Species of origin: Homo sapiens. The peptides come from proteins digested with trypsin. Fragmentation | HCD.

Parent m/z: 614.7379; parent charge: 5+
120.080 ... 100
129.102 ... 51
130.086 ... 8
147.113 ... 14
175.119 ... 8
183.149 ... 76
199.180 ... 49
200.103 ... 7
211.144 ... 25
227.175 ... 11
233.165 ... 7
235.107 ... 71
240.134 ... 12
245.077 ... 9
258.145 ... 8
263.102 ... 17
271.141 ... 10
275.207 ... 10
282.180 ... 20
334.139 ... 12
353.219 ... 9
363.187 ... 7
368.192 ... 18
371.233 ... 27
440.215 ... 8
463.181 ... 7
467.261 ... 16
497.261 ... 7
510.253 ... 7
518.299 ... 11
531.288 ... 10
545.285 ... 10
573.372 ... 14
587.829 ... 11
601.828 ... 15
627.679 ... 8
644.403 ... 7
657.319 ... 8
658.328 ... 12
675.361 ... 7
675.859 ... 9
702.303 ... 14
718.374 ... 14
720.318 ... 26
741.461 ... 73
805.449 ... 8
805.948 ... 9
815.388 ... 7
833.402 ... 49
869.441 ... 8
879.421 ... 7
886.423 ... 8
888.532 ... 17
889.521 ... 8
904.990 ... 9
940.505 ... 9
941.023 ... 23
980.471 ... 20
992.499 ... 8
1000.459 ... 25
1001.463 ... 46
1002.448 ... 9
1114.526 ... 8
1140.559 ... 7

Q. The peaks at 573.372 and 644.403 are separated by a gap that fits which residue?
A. They sit 71.031 apart, and that matches alanine (A) (residue mass 71.037).

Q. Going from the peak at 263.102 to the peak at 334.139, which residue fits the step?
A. The two peaks differ by 71.037; this matches alanine (A), residue mass 71.037.

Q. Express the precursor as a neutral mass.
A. Neutral mass = 5 × (m/z − 1.00728) = 3068.653 Da.

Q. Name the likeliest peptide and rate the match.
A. DFAEKELFPIAAQVDKEHLFPAAQVKK (prob. 99%)

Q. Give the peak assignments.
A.
| m/z | ion |
|---|---|
| 147.11 | y1 |
| 275.21 | y2 |
| 573.37 | y5 |
| 644.40 | y6 |
| 741.46 | y7 |
| 371.23 | y7^2+ |
| 888.53 | y8 |
| 805.45 | y14^2+ |
| 263.10 | b2 |
| 334.14 | b3 |
| 463.18 | b4 |
| 720.32 | b6 |
| 833.40 | b7 |
| 980.47 | b8 |
| 129.10 | y1-H2O |
| 130.09 | y1-NH3 |
| 702.30 | b6-H2O |
| 815.39 | b7-H2O |
| 658.33 | b12-NH3^2+ |
| 235.11 | a2 |
| 183.15 | internal PI-CO |
| 200.10 | internal AQ |
| 211.14 | internal PI |
| 240.13 | internal PAA |
| 258.15 | internal EK |
| 271.14 | internal AAQ |
| 282.18 | internal PIA |
| 353.22 | internal PIAA |
| 368.19 | internal PAAQ |
| 467.26 | internal PAAQV |
| 518.30 | internal KELF |
| 120.08 | imm F |
| 805.95 | y14^2+ iso1 |

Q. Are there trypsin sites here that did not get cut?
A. The chain stayed uncut after K5, K16 and K26, which makes 3.

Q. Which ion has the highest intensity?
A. m/z: 120.080 | Ion: imm F | Description: the immonium ion of phenylalanine

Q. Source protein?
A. Short-chain specific acyl-CoA dehydrogenase, mitochondrial (ACADS, P16219), residues 47 to 73.